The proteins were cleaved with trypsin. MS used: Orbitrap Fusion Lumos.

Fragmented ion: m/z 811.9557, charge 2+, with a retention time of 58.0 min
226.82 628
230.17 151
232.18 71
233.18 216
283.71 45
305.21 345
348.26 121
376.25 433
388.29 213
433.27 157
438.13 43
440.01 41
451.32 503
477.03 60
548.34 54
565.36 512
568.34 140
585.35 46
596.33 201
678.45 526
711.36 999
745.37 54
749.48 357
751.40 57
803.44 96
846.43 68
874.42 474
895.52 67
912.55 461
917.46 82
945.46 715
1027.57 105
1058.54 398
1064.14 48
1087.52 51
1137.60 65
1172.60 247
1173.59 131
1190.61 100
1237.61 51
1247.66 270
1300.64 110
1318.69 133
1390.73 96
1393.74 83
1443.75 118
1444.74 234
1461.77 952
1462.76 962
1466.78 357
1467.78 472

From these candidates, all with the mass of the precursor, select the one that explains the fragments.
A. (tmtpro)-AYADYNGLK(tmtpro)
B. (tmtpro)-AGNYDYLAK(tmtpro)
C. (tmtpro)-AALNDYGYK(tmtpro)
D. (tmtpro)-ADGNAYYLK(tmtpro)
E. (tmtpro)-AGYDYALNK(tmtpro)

Answer E: (tmtpro)-AGYDYALNK(tmtpro). Matched b and y ions: 4 for A, 5 for B, 4 for C, 4 for D and 15 for E.

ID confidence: 99%
Fragment assignments: y1 +K(tmtpro) (451.32), y2 +N (565.36), y3 +L (678.45), y4 +A (749.48), y5 +Y (912.55), y6 +D (1027.57), y8 +GY (1247.66), b1 +(tmtpro)-A (376.25), b2 +G (433.27), b3 +Y (596.33), b4 +D (711.36), b5 +Y (874.42), b6 +A (945.46), b7 +L (1058.54), b8 +N (1172.60), y2-NH3 (548.34), y5-NH3 (895.52), a1 (348.26), a3 (568.34), a5 (846.43), a6 (917.46), p-NH3(2+) (803.44), cleaved tag (305.21)